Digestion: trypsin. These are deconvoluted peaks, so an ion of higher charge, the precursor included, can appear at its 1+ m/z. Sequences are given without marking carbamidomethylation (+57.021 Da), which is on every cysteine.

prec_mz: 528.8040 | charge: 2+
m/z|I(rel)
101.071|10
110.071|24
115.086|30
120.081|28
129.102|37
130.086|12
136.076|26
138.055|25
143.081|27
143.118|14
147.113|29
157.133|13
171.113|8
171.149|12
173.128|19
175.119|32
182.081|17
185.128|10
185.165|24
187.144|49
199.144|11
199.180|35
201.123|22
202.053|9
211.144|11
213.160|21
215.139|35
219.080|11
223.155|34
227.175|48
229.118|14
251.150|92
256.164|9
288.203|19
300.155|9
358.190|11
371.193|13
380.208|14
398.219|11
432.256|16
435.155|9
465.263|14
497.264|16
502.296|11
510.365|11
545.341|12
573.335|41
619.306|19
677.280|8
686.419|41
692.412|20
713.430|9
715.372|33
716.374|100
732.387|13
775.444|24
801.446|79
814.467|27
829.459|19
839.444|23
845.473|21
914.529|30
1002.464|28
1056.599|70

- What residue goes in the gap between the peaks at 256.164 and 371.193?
  Delta = 115.029; match: aspartate (D) (residue mass 115.027).

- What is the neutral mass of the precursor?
  1055.593 Da, from (m/z − 1.00728) × 2.

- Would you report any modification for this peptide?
  No, none to report.

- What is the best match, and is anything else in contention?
  AALDLAQNLK
Reliability: 0.99

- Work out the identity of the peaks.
  101.071 = Imm-Q | 115.086 = a2 | 129.102 = y1-H2O | 130.086 = y1-NH3 | 143.081 = b2 | 147.113 = y1 | 256.164 = b3 | 300.155 = int. ALD | 371.193 = b4 | 502.296 = y4 | 573.335 = y5 | 686.419 = y6 | 801.446 = y7 | 914.529 = y8 | 1056.599 = parent

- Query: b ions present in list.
  b2, b3 and b4.